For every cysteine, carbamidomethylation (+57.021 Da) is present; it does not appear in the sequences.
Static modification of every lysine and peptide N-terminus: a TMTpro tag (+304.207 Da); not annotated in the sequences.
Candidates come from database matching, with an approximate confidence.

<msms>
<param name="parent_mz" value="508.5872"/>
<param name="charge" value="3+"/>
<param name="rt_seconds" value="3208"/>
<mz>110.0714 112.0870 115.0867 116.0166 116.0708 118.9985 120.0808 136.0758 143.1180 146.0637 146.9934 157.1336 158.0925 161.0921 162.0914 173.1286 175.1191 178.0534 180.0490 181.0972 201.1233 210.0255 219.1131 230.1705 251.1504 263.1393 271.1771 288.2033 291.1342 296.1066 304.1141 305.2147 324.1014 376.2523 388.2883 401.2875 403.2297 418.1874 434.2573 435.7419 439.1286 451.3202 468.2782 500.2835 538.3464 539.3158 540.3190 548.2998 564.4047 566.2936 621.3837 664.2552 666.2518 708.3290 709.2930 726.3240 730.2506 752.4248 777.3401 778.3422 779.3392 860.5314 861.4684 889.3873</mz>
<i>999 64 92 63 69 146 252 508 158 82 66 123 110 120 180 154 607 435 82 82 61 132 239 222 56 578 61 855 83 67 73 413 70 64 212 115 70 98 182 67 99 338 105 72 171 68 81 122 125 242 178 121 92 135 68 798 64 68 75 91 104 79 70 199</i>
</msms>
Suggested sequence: ENCMM(ox)HLLR (confidence 0.60) or ENCM(ox)MHLLR (confidence 0.40)
Too few site-determining ions to place the modification firmly.
From protein: Active breakpoint cluster region-related protein (Abr, Q5SSL4)
Residues: 754-762
Measured neutral mass: 1522.740 Da
Matched peaks, taking the likeliest candidate: 110.07 [imm H], 112.09 [imm R-NH3], 158.09 [y1-NH3], 175.12 [y1], 271.18 [y2-NH3], 288.20 [y2], 305.21 [whole tag], 401.29 [y3], 434.26 [b1], 538.35 [y4], 548.30 [b2], 621.38 [y5-CH4SO], 708.33 [b3], 752.42 [y6-CH4SO]

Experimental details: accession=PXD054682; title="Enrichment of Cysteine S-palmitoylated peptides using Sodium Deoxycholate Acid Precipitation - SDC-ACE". Species listed for the study: Acyrthosiphon pisum and Mus musculus. Recorded for this sample: material: tissue membrane protein fraction (pooled TMT mix of six tissues); tmt channels: kidney, heart, brain, liver, brown adipose tissue, white adipose tissue (2 replicates each), tissue mixture; extract: SDC-ACE enriched de-palmitoylated peptides; method: TMTpro labelling, high pH RP fractionation, Orbitrap Exploris 480, HCD; fraction: high pH fraction 05. Proteins were subjected to digestion with trypsin. The spectra were recorded with HCD fragmentation.